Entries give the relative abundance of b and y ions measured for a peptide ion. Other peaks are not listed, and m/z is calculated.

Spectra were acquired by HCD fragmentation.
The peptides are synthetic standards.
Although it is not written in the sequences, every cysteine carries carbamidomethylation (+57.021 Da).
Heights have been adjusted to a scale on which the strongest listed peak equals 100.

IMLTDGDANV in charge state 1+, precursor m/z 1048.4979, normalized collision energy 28
- 232.129:31 (y(2))
- 245.132:100 (b(2))
- 358.216:55 (b(3))
- 459.264:28 (b(4))
- 590.242:18 (y(6))
- 691.289:43 (y(7))
- 746.339:60 (b(7))
- 804.373:34 (y(8))
- 817.376:30 (b(8))
- 931.419:23 (b(9))

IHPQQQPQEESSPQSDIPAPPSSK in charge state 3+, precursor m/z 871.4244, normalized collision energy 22
- 147.113:2 (y(1))
- 234.145:3 (y(2))
- 251.150:10 (b(2))
- 302.664:1 (b(5)++)
- 321.177:1 (y(3))
- 342.190:10 (y(7)++)
- 366.693:1 (b(6)++)
- 398.732:1 (y(8)++)
- 415.219:1 (b(7)++)
- 418.230:7 (y(4))
- 476.262:2 (b(4))
- 479.249:3 (b(8)++)
- 515.282:70 (y(5))
- 543.770:9 (b(9)++)
- 563.791:1 (y(11)++)
- 586.320:3 (y(6))
- 604.320:7 (b(5))
- 608.291:17 (b(10)++)
- 612.317:90 (y(12)++)
- 651.807:11 (b(11)++)
- 655.833:14 (y(13)++)
- 683.372:100 (y(7))
- 695.323:12 (b(12)++)
- 699.349:4 (y(14)++)
- 732.379:32 (b(6))
- 743.850:2 (b(13)++)
- 763.870:2 (y(15)++)
- 796.456:9 (y(8))
- 807.879:10 (b(14)++)
- 828.392:2 (y(16)++)
- 829.432:2 (b(7))
- 851.395:6 (b(15)++)
- 908.908:30 (b(16)++)
- 911.483:8 (y(9))
- 940.947:16 (y(18)++)
- 965.451:57 (b(17)++)
- 998.515:13 (y(10))
- 1004.977:2 (y(19)++)
- 1013.977:2 (b(18)++)
- 1049.495:27 (b(19)++)
- 1086.533:5 (b(9))
- 1098.022:1 (b(20)++)
- 1126.574:4 (y(11))
- 1181.562:5 (y(22)++)
- 1190.064:1 (b(22)++)
- 1215.575:7 (b(10))
- 1223.627:42 (y(12))
- 1233.580:1 (b(23)++)
- 1302.607:8 (b(11))
- 1310.659:6 (y(13))
- 1389.639:28 (b(12))
- 1397.691:5 (y(14))
- 1526.733:2 (y(15))

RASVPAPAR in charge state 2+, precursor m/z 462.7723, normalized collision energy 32
- 175.119:100 (y(1))
- 228.146:4 (b(2))
- 246.156:2 (y(2))
- 256.153:8 (y(5)++)
- 291.672:3 (b(6)++)
- 315.178:6 (b(3))
- 340.198:2 (b(7)++)
- 343.209:11 (y(3))
- 414.246:31 (y(4))
- 511.299:55 (y(5))
- 582.336:95 (b(6))
- 610.367:9 (y(6))
- 679.389:3 (b(7))
- 697.399:30 (y(7))
- 750.426:36 (b(8))
- 768.436:52 (y(8))

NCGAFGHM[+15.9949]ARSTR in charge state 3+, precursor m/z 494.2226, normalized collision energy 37
- 175.119:46 (y(1))
- 275.081:70 (b(2))
- 276.167:12 (y(2))
- 295.672:12 (y(5)++)
- 332.102:18 (b(3))
- 363.199:19 (y(3))
- 369.190:10 (y(6)++)
- 437.719:23 (y(7)++)
- 466.230:100 (y(8)++)
- 539.764:80 (y(9)++)
- 575.283:39 (y(10)++)
- 603.793:71 (y(11)++)

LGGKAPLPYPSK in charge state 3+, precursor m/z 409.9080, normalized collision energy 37
- 147.113:16 (y(1))
- 166.102:1 (y(3)++)
- 171.113:6 (b(2))
- 228.134:1 (b(3))
- 234.145:32 (y(2))
- 262.663:3 (b(6)++)
- 331.198:100 (y(3))
- 356.229:5 (b(4))
- 427.266:12 (b(5))
- 494.261:13 (y(4))
- 524.319:10 (b(6))
- 591.314:15 (y(5))
- 637.403:6 (b(7))
- 704.398:1 (y(6))
- 801.451:2 (y(7))
- 872.488:1 (y(8))

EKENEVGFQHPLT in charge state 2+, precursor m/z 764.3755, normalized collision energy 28
- 233.150:10 (y(2))
- 258.145:13 (b(2))
- 330.202:100 (y(3))
- 387.187:39 (b(3))
- 467.261:28 (y(4))
- 501.230:8 (b(4))
- 595.320:7 (y(5))
- 599.778:22 (b(10)++)
- 630.273:16 (b(5))
- 648.304:11 (b(11)++)
- 699.854:20 (y(12)++)
- 704.846:27 (b(12)++)
- 729.341:18 (b(6))
- 742.388:14 (y(6))
- 799.410:93 (y(7))
- 898.478:49 (y(8))
- 933.431:7 (b(8))
- 1027.521:16 (y(9))
- 1061.490:16 (b(9))
- 1141.564:35 (y(10))
- 1198.549:53 (b(10))
- 1270.606:43 (y(11))

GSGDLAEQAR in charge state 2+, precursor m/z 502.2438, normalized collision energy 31
- 145.061:16 (b(2))
- 175.119:7 (y(1))
- 202.082:2 (b(3))
- 246.156:7 (y(2))
- 287.651:1 (y(5)++)
- 317.109:18 (b(4))
- 344.193:4 (y(6)++)
- 374.215:15 (y(3))
- 430.193:7 (b(5))
- 473.733:1 (y(9)++)
- 501.230:2 (b(6))
- 503.257:49 (y(4))
- 574.294:100 (y(5))
- 687.378:39 (y(6))
- 802.405:14 (y(7))
- 859.427:28 (y(8))

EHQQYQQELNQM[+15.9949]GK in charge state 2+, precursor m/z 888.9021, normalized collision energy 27
- 147.113:2 (y(1))
- 204.134:24 (y(2))
- 267.109:100 (b(2))
- 351.170:31 (y(3))
- 395.167:65 (b(3))
- 479.228:20 (y(4))
- 523.226:39 (b(4))
- 593.271:53 (y(5))
- 649.792:2 (b(10)++)
- 686.289:31 (b(5))
- 706.355:37 (y(6))
- 713.821:5 (b(11)++)
- 755.851:24 (y(12)++)
- 787.339:7 (b(12)++)
- 814.348:28 (b(6))
- 815.849:4 (b(13)++)
- 824.381:40 (y(13)++)
- 835.398:34 (y(7))
- 942.406:16 (b(7))
- 963.456:35 (y(8))
- 1071.449:24 (b(8))
- 1091.515:39 (y(9))
- 1184.533:24 (b(9))
- 1254.578:52 (y(10))
- 1298.576:15 (b(10))
- 1382.637:43 (y(11))
- 1426.635:11 (b(11))
- 1510.695:35 (y(12))
- 1573.670:7 (b(12))

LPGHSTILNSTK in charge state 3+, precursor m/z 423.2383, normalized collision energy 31
- 147.113:35 (y(1))
- 211.144:4 (b(2))
- 225.121:2 (y(4)++)
- 246.632:3 (b(5)++)
- 248.160:32 (y(2))
- 268.166:2 (b(3))
- 281.663:5 (y(5)++)
- 297.156:8 (b(6)++)
- 335.193:45 (y(3))
- 353.698:4 (b(7)++)
- 405.224:9 (b(4))
- 449.235:80 (y(4))
- 500.775:55 (y(9)++)
- 529.285:38 (y(10)++)
- 562.320:99 (y(5))
- 577.812:100 (y(11)++)
- 593.304:34 (b(6))
- 675.404:41 (y(6))
- 706.388:22 (b(7))
- 776.451:40 (y(7))
- 819.472:4 (b(8))
- 863.483:70 (y(8))
- 1000.542:8 (y(9))
- 1057.564:8 (y(10))